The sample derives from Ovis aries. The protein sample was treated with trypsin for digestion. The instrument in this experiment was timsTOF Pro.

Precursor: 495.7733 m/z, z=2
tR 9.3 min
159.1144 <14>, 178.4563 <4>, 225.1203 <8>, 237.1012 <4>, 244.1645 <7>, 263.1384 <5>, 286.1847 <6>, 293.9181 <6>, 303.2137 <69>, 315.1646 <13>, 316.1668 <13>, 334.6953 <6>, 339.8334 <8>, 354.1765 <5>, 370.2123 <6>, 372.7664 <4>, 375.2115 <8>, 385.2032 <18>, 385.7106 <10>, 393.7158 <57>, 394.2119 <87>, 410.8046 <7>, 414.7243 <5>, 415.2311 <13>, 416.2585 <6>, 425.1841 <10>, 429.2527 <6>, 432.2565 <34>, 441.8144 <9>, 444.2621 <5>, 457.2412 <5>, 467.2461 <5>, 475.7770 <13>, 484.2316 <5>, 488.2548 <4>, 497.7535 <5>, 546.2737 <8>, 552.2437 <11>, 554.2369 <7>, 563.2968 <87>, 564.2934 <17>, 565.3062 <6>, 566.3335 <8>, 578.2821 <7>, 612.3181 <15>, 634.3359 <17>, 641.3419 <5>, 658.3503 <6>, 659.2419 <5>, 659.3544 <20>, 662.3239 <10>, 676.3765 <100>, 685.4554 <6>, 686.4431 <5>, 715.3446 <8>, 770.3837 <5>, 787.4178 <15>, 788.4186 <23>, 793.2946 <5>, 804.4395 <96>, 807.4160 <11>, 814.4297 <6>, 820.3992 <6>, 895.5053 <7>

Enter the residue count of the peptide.
It has 8 residues.

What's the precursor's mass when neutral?
The calculation (m/z − 1.00728) × 2 returns 989.532 Da.

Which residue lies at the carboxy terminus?
Arginine (R)

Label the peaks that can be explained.
676.3765 (y(5)); 804.4395 (y(6)); 394.2119 (y(6)-NH3(2+)); 563.2968 (y(4)); 303.2137 (y(2)); 393.7158 (y(6)-H2O(2+)); 432.2565 (y(3)); 659.3544 (y(5)-NH3); 787.4178 (y(6)-NH3); 159.1144 (a(2)); 315.1646 (b(3)); 415.2311 (y(3)-NH3); 546.2737 (y(4)-NH3); 286.1847 (y(2)-NH3)

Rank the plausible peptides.
SVQLMEKR (almost certain, 99%)

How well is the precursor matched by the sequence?
Calculated m/z 495.7737 implies an error of -0.8 ppm.

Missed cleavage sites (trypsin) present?
Missed sites: 1, after K7.

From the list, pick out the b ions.
b3.

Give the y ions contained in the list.
y2, y3, y4, y5 and y6.